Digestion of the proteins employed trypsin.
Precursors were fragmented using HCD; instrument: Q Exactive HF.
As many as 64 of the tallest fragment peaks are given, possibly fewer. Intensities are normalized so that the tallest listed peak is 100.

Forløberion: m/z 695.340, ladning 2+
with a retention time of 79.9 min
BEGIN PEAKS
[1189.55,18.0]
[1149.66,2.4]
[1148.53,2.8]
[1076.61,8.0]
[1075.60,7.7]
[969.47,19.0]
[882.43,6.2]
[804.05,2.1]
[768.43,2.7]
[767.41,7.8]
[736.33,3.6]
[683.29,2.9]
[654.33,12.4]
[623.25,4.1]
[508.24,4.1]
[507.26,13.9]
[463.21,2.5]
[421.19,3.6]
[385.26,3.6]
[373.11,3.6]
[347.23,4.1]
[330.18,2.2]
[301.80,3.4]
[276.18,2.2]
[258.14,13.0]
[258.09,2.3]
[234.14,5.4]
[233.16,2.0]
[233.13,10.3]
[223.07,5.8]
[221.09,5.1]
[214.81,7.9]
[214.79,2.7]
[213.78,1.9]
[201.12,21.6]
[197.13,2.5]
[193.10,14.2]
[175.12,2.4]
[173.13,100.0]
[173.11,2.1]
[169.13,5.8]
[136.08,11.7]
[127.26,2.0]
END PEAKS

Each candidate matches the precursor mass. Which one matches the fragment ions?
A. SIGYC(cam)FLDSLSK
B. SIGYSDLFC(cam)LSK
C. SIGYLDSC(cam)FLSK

B, sequence SIGYSDLFC(cam)LSK. Ion matches (b and y): 6 for A, 11 for B and 7 for C.

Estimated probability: 95%
Not ruled out: SLGYSDLFC(cam)LSK (prob. 5%)
Interpreted peaks (best match):
173.13 → a2
201.12 → b2
969.47 → y8
1189.55 → y10
193.10 → internal GY-28
507.26 → y4
258.14 → b3
654.33 → y5
136.08 → imm(Y)
767.41 → y6
882.43 → y7
234.14 → y2
221.09 → internal GY
347.23 → y3
508.24 → b5